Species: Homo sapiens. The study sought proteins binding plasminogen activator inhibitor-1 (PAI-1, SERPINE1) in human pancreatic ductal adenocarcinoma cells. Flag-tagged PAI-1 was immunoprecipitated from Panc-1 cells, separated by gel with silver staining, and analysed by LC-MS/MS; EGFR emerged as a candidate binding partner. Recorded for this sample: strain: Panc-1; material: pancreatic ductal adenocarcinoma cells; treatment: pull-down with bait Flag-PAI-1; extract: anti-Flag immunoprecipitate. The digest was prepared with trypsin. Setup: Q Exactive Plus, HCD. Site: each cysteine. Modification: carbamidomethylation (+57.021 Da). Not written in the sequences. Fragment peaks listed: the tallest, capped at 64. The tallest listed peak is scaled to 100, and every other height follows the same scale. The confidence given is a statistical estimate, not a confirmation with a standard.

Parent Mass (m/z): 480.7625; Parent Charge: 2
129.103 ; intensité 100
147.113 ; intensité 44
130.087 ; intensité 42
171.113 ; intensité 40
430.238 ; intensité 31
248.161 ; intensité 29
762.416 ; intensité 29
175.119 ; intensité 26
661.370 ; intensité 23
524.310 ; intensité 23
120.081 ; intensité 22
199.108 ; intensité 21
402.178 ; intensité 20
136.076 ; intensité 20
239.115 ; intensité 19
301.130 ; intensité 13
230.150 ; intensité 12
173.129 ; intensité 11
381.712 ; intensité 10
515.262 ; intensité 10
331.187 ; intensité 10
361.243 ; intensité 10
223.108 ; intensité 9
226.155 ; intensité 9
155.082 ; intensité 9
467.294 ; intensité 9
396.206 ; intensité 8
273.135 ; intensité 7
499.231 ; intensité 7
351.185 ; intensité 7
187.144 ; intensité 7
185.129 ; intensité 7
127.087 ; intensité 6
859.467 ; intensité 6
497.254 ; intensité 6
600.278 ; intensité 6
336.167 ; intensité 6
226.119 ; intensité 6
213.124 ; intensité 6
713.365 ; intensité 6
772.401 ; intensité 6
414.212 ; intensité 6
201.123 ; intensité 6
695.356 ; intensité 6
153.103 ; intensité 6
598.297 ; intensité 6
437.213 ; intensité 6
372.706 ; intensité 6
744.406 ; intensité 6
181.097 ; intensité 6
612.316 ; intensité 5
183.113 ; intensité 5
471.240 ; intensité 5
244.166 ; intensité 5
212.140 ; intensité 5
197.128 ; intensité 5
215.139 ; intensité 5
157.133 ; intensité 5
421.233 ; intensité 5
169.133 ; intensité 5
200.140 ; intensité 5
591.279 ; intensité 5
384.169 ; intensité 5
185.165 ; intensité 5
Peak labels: 129.103 (y1-H2O) | 130.087 (y1-NH3) | 136.076 (imm. Y) | 147.113 (y1) | 171.113 (a2) | 181.097 (b2-H2O) | 187.144 (int LT-CO) | 197.128 (int LT-H2O) | 199.108 (b2) | 215.139 (int LT) | 230.150 (y2-H2O) | 239.115 (int TH) | 248.161 (y2) | 273.135 (int HY-CO) | 301.130 (int HY) | 331.187 (y5(2+)) | 336.167 (int PTH) | 361.243 (y3) | 372.706 (y6-H2O(2+)) | 381.712 (y6(2+)) | 384.169 (int THY-H2O) | 402.178 (int THY) | 414.212 (int HYL) | 421.233 (y7-H2O(2+)) | 430.238 (y7(2+)) | 437.213 (b4) | 499.231 (int PTHY) | 515.262 (int THYL) | 524.310 (y4) | 600.278 (b5) | 612.316 (int PTHYL) | 661.370 (y5) | 695.356 (b6-H2O) | 713.365 (b6) | 744.406 (y6-H2O) | 762.416 (y6) | 859.467 (y7)
Top candidate: TPTHYLTK
Confidence: high, 99%
Elemental formula: C44H69N11O13
Calculated mass: 959.5076 Da
Share of listed intensity explained: 74%
Cleavages seen: 7 of 7
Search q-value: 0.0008
Protein: Dolichyl-diphosphooligosaccharide--protein glycosyltransferase subunit 2 (RPN2, P04844)
Location: 24-31
Protein's organism: Homo sapiens
Neutral mass: 959.510 Da